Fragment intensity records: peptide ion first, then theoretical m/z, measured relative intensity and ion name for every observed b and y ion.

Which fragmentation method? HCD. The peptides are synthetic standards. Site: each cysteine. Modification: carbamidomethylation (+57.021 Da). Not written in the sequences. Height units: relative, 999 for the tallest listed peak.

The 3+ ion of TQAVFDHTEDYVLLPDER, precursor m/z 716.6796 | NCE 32
x: 175.1190; intensity: 136; label: y1 | x: 230.1135; intensity: 476; label: b2 | x: 258.6243; intensity: 175; label: y4 2+ | x: 301.1506; intensity: 189; label: b3 |
x: 304.1616; intensity: 869; label: y2 | x: 419.1885; intensity: 37; label: y3 | x: 516.2413; intensity: 999; label: y4 | x: 572.7489; intensity: 162; label: b10 2+ |
x: 629.3253; intensity: 494; label: y5 | x: 654.2806; intensity: 62; label: b11 2+ | x: 742.4094; intensity: 632; label: y6 | x: 743.8622; intensity: 92; label: y12 2+ |
x: 799.3734; intensity: 36; label: b7 | x: 801.3757; intensity: 42; label: y13 2+ | x: 841.4778; intensity: 199; label: y7 | x: 874.9099; intensity: 68; label: y14 2+ |
x: 924.4442; intensity: 78; label: y15 2+ | x: 959.9627; intensity: 199; label: y16 2+ | x: 1004.5411; intensity: 95; label: y8 | x: 1029.4636; intensity: 39; label: b9 |
x: 1119.5681; intensity: 70; label: y9 | x: 1144.4906; intensity: 287; label: b10 | x: 1248.6107; intensity: 89; label: y10 | x: 1307.5538; intensity: 302; label: b11 |
x: 1349.6583; intensity: 106; label: y11 | x: 1406.6223; intensity: 142; label: b12 | x: 1519.7063; intensity: 47; label: b13 | x: 1748.8126; intensity: 33; label: y14

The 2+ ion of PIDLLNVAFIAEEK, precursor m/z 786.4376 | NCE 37
x: 147.1128; intensity: 76; label: y1 | x: 211.1441; intensity: 161; label: b2 | x: 276.1554; intensity: 125; label: y2 | x: 326.1711; intensity: 999; label: b3 |
x: 405.1980; intensity: 61; label: y3 | x: 439.2551; intensity: 203; label: b4 | x: 476.2351; intensity: 249; label: y4 | x: 552.3392; intensity: 46; label: b5 |
x: 589.3192; intensity: 130; label: y5 | x: 666.3821; intensity: 40; label: b6 | x: 736.3876; intensity: 115; label: y6 | x: 765.4505; intensity: 27; label: b7 |
x: 807.4247; intensity: 137; label: y7 | x: 906.4931; intensity: 46; label: y8 | x: 1020.5360; intensity: 96; label: y9 | x: 1133.6201; intensity: 67; label: y10 |
x: 1246.7042; intensity: 20; label: y11 | x: 1361.7311; intensity: 38; label: y12

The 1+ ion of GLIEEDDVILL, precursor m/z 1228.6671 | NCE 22
x: 284.1969; intensity: 7; label: b3 | x: 413.2395; intensity: 12; label: b4 | x: 542.2820; intensity: 28; label: b5 | x: 657.3090; intensity: 38; label: b6 |
x: 772.3359; intensity: 91; label: b7 | x: 816.4349; intensity: 7; label: y7 | x: 871.4044; intensity: 752; label: b8 | x: 945.4775; intensity: 14; label: y8 |
x: 984.4884; intensity: 999; label: b9 | x: 1058.5615; intensity: 7; label: y9 | x: 1097.5725; intensity: 533; label: b10

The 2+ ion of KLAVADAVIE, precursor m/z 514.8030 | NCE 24
x: 148.0604; intensity: 494; label: y1 | x: 242.1863; intensity: 4; label: b2 | x: 261.1445; intensity: 558; label: y2 | x: 313.2234; intensity: 10; label: b3 |
x: 335.2001; intensity: 24; label: b7 2+ | x: 360.2129; intensity: 11; label: y3 | x: 384.7343; intensity: 93; label: b8 2+ | x: 412.2918; intensity: 39; label: b4 |
x: 431.2500; intensity: 4; label: y4 | x: 441.2764; intensity: 45; label: b9 2+ | x: 483.3289; intensity: 23; label: b5 | x: 546.2770; intensity: 2; label: y5 |
x: 598.3559; intensity: 25; label: b6 | x: 617.3141; intensity: 8; label: y6 | x: 669.3930; intensity: 155; label: b7 | x: 768.4614; intensity: 999; label: b8 |
x: 881.5455; intensity: 350; label: b9

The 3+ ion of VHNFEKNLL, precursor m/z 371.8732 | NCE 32
x: 132.1019; intensity: 543; label: y1 | x: 237.1346; intensity: 999; label: b2 | x: 245.1860; intensity: 41; label: y2 | x: 351.1775; intensity: 535; label: b3 |
x: 435.2169; intensity: 106; label: b7 2+ | x: 487.3239; intensity: 88; label: y4 | x: 498.2459; intensity: 209; label: b4 | x: 627.2885; intensity: 272; label: b5 |
x: 755.3835; intensity: 161; label: b6

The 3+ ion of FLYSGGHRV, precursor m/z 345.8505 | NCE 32
x: 206.1268; intensity: 50; label: y3 2+ | x: 234.6375; intensity: 47; label: y4 2+ | x: 261.1598; intensity: 22; label: b2 | x: 263.1483; intensity: 114; label: y5 2+ |
x: 274.1874; intensity: 65; label: y2 | x: 306.6642; intensity: 138; label: y6 2+ | x: 388.1959; intensity: 30; label: y7 2+ | x: 411.2463; intensity: 62; label: y3 |
x: 468.2677; intensity: 109; label: y4 | x: 525.2892; intensity: 476; label: y5 | x: 612.3212; intensity: 999; label: y6 | x: 775.3846; intensity: 138; label: y7

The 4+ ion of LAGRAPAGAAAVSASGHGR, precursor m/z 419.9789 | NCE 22
x: 175.1190; intensity: 13; label: y1 | x: 185.1284; intensity: 145; label: b2 | x: 213.6140; intensity: 15; label: y4 2+ | x: 232.1404; intensity: 37; label: y2 |
x: 242.1499; intensity: 19; label: b3 | x: 257.1300; intensity: 59; label: y5 2+ | x: 257.4683; intensity: 14; label: y8 3+ | x: 283.6741; intensity: 17; label: b6 2+ |
x: 292.6486; intensity: 57; label: y6 2+ | x: 304.8264; intensity: 42; label: y10 3+ | x: 319.1927; intensity: 47; label: b7 2+ | x: 328.5054; intensity: 13; label: y11 3+ |
x: 336.1646; intensity: 238; label: y7 2+ | x: 347.7034; intensity: 31; label: b8 2+ | x: 383.2219; intensity: 126; label: b9 2+ | x: 385.6988; intensity: 259; label: y8 2+ |
x: 403.5425; intensity: 18; label: y14 3+ | x: 418.7405; intensity: 144; label: b10 2+ | x: 421.2174; intensity: 271; label: y9 2+ | x: 426.2208; intensity: 88; label: y4 |
x: 427.2216; intensity: 38; label: y15 3+ | x: 454.2591; intensity: 98; label: b11 2+ | x: 456.7359; intensity: 232; label: y10 2+ | x: 469.2881; intensity: 37; label: b5 |
x: 492.2545; intensity: 83; label: y11 2+ | x: 498.2624; intensity: 873; label: y17 3+ | x: 503.7932; intensity: 18; label: b12 2+ | x: 513.2528; intensity: 166; label: y5 |
x: 520.7653; intensity: 152; label: y12 2+ | x: 521.9415; intensity: 999; label: y18 3+ | x: 556.2838; intensity: 35; label: y13 2+ | x: 584.2899; intensity: 108; label: y6 |
x: 637.3780; intensity: 50; label: b7 | x: 671.3220; intensity: 305; label: y7 | x: 694.3995; intensity: 69; label: b8 | x: 723.3840; intensity: 86; label: b17 2+ |
x: 765.4366; intensity: 87; label: b9 | x: 770.3904; intensity: 70; label: y8 | x: 836.4737; intensity: 23; label: b10

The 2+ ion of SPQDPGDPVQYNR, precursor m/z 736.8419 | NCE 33
x: 175.1190; intensity: 39; label: y1 | x: 185.0921; intensity: 174; label: b2 | x: 289.1619; intensity: 45; label: y2 | x: 313.1506; intensity: 75; label: b3 |
x: 388.7061; intensity: 26; label: y6 2+ | x: 428.1776; intensity: 498; label: b4 | x: 446.2196; intensity: 5; label: y7 2+ | x: 452.2252; intensity: 84; label: y3 |
x: 523.2567; intensity: 145; label: y9 2+ | x: 525.2303; intensity: 10; label: b5 | x: 580.2838; intensity: 87; label: y4 | x: 580.7702; intensity: 11; label: y10 2+ |
x: 582.2518; intensity: 9; label: b6 | x: 644.7994; intensity: 8; label: y11 2+ | x: 679.3522; intensity: 15; label: y5 | x: 693.3259; intensity: 74; label: y12 2+ |
x: 697.2787; intensity: 66; label: b7 | x: 776.4050; intensity: 999; label: y6 | x: 794.3315; intensity: 2; label: b8 | x: 891.4319; intensity: 46; label: y7 |
x: 893.4000; intensity: 7; label: b9 | x: 948.4534; intensity: 85; label: y8 | x: 1021.4585; intensity: 6; label: b10 | x: 1045.5061; intensity: 919; label: y9 |
x: 1160.5331; intensity: 148; label: y10 | x: 1288.5917; intensity: 48; label: y11 | x: 1298.5648; intensity: 5; label: b12